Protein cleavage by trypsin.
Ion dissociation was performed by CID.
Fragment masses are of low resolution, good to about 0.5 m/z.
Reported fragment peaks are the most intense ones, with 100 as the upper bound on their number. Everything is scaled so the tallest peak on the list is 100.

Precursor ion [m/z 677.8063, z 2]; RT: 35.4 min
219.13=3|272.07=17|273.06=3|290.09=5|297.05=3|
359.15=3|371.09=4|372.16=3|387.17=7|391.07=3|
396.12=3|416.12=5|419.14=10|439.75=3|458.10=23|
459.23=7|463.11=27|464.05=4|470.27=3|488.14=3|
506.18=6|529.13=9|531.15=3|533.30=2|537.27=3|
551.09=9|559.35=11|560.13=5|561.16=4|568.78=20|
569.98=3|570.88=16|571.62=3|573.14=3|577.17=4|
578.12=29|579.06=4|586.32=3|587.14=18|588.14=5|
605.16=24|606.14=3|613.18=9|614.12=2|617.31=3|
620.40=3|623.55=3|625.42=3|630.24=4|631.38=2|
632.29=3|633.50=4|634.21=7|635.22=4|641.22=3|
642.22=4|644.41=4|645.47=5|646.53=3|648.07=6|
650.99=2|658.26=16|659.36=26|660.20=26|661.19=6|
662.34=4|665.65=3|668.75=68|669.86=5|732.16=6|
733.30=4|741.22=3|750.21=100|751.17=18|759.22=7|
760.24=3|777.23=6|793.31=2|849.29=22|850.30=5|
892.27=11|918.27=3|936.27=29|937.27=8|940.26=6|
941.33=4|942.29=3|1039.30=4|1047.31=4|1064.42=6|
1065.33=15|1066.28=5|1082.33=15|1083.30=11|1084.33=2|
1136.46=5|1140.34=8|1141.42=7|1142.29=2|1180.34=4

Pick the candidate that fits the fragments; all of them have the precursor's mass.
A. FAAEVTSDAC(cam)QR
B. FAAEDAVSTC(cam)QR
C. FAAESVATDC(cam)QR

Answer: C
How many b and y ions match? 11 for A, 14 for B and 17 for C.

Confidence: 0.99
Explained peaks:
219.13,b2
272.07,b3-H2O
290.09,b3
391.07,a4
419.14,b4
463.11,y3
464.05,y3 13C
488.14,b5-H2O
506.18,b5
568.78,y10(2+)
578.12,y4
579.06,y4 13C
587.14,b6-H2O
588.14,b6-H2O 13C
605.16,b6
606.14,b6 13C
658.26,b7-H2O
668.75,prec-H2O(2+)
732.16,y6-H2O
750.21,y6
751.17,y6 13C
759.22,b8-H2O
760.24,b8-H2O 13C
777.23,b8
849.29,y7
850.30,y7 13C
892.27,b9
918.27,y8-H2O
936.27,y8
937.27,y8 13C
1047.31,y9-H2O
1065.33,y9
1066.28,y9 13C
1136.46,y10
1180.34,b11